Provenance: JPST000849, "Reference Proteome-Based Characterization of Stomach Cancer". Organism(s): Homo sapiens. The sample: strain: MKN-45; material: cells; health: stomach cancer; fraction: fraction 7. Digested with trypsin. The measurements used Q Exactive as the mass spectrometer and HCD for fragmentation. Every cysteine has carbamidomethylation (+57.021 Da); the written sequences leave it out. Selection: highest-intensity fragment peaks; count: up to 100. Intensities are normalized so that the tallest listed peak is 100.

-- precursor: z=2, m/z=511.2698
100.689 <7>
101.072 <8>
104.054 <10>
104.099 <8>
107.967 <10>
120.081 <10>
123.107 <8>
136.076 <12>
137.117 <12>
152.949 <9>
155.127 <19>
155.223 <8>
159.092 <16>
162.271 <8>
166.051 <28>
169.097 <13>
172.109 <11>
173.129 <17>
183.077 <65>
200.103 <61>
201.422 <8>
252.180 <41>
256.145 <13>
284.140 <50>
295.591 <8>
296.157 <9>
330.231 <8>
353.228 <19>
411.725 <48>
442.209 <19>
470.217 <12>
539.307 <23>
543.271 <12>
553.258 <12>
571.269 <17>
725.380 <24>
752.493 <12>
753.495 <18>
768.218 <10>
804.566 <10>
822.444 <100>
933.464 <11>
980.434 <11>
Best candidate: AQPWWTPK[+8.0142] (very strong)
Chemical formula: C44[13C]6H68N10[15N]2O11
Calculated mass: 1020.5273 Da
Precursor mass error: -2.2 ppm
Cleavages seen: 6 of 7
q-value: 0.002
Source protein: Aspartyl/asparaginyl beta-hydroxylase (ASPH, Q12797)
Location: 572-579
Neutral mass: 1020.525 Da
Fragment annotation: 101.072: imm(Q), 137.117: y1-H2O, 155.127: y1, 159.092: imm(W), 172.109: a2, 183.077: b2-NH3, 200.103: b2, 252.180: y2, 256.145: int PW-CO, 284.140: int PW, 353.228: y3, 411.725: y6++, 470.217: int PWW, 539.307: y4, 571.269: int PWWT, 725.380: y5, 822.444: y6, 933.464: y7-NH3